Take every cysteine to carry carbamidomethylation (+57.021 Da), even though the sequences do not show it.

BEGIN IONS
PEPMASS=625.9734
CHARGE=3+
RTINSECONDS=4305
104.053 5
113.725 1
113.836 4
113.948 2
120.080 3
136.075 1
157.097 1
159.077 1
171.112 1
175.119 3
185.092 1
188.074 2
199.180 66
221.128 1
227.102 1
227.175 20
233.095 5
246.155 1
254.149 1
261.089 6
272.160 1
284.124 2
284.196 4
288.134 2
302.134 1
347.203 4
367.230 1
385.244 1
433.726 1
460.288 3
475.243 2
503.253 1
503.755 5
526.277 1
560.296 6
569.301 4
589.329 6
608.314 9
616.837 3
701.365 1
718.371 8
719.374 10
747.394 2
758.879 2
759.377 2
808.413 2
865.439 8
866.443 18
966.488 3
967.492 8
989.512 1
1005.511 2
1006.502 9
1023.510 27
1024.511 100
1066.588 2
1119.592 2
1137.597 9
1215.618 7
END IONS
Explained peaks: 747.394 y6; 989.512 y8; 1215.618 y10; 608.314 y10^2; 701.365 y12^2; 758.879 y13^2; 808.413 y14^2; 261.089 b2; 233.095 a2; 104.053 imm. M; 759.377 y13^2 iso1
Proposed peptide: MEVDSVPEELDEISRK (highly likely)
Mods: none
Backbone bonds with an ion: 6 of 15
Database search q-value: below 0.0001
Stretches of unproven order: M1-E2, S5-V6, P7-E8, E9-L10, D11-K16
Likely interfering peptide: IIGTFEEITAR [z=2] - 175.119 y1; 227.175 b2; 246.155 y2; 284.196 b3; 347.203 y3; 385.244 b4; 460.288 y4; 589.329 y5; 718.371 y6; 865.439 y7; 966.488 y8; 1023.510 y9

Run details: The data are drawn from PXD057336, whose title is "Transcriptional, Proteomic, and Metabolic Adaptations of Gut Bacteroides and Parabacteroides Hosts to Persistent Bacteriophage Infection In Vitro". The enzyme used for digestion was trypsin. Peptides were fragmented with HCD and the spectra were recorded on Orbitrap Exploris 480.